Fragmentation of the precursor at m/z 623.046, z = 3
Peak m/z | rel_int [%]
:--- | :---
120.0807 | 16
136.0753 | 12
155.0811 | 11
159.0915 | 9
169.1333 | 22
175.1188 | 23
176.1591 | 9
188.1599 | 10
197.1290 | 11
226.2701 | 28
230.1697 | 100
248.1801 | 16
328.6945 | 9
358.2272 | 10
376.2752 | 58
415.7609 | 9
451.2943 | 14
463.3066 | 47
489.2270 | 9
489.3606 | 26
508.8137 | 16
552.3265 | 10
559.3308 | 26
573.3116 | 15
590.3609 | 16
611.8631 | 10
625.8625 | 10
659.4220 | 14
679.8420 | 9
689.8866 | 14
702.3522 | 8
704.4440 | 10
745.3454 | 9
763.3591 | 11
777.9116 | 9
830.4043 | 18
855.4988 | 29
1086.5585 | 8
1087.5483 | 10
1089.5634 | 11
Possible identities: {"[TMT6plex]-EK[TMT6plex]NVSSFQLK[TMT6plex]": 0.99}
Mods: a TMT 6/10/11-plex tag on the N-terminus, a TMT 6/10/11-plex tag on K2 and a TMT 6/10/11-plex tag on K10 | Explained intensity: 36% | Taxon: Homo sapiens
Assignments:
Imm-F	120.0807
tag ion	230.1697
y1	376.2752
b3++	415.7609
y2	489.3606
b5++	508.8137
b6++	552.3265
b7++	625.8625
b8++	689.8866

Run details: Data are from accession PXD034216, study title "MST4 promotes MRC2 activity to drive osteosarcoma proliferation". Organism of origin: Homo sapiens. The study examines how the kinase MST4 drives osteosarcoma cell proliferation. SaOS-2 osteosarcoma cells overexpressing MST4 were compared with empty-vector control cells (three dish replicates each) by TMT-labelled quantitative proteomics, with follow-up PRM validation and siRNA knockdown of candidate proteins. Sample details: strain: SaOS-2; material: osteosarcoma cells; tmt mix: MST4 overexpression and empty vector control, three replicates each. Digestion enzyme: trypsin. Instrument = Orbitrap Fusion; fragmentation = HCD.